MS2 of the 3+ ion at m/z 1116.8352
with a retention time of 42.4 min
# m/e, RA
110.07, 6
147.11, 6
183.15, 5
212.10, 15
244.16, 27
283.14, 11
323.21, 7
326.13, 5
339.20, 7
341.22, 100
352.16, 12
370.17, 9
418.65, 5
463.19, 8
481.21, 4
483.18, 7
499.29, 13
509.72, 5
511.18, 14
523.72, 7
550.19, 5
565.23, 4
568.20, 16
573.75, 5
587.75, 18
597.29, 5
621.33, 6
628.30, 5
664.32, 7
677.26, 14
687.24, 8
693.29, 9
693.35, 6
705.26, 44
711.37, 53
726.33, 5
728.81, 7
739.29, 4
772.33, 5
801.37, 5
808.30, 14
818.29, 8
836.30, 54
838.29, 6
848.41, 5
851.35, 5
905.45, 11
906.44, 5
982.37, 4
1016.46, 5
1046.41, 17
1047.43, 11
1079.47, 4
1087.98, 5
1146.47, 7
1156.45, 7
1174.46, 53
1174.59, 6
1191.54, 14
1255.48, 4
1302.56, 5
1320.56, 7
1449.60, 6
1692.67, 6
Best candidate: [Carbamyl]-SENHGHMPLQPNASLNEEEGTQGHPDGTPPK [0.90]
PTMs: carbamylation on the N-terminus | Mass error: -0.7 ppm | Bond coverage: 17 of 30 | Taxon: Homo sapiens | Measured neutral mass: 3347.484 Da
What each peak is:
  147.11 y1
  244.16 y2
  341.22 y3
  499.29 y5
  711.37 y7
  848.41 y8
  905.45 y9
  1191.54 y12
  1087.98 y21²⁺
  511.18 b4
  568.20 b5
  705.26 b6
  836.30 b7
  418.65 b7²⁺
  523.72 b9²⁺
  587.75 b10²⁺
  693.29 b12²⁺
  728.81 b13²⁺
  772.33 b14²⁺
  1079.47 b19²⁺
  597.29 y6-NH3
  693.35 y7-H2O
  1016.46 y10-NH3
  550.19 b5-H2O
  687.24 b6-H2O
  818.29 b7-H2O
  677.26 a6
  808.30 a7
  621.33 int(PLQPNA)
  110.07 Imm-H

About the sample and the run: The sample derives from Homo sapiens. Recorded for this sample: clinical group: histologically normal; time: adult; material: CD8+ T cells; extract: basic reversed-phase peptide fractionation; method: basic reversed-phase fractionation, LTQ Orbitrap Elite; fraction: 21. Peptides were fragmented with HCD.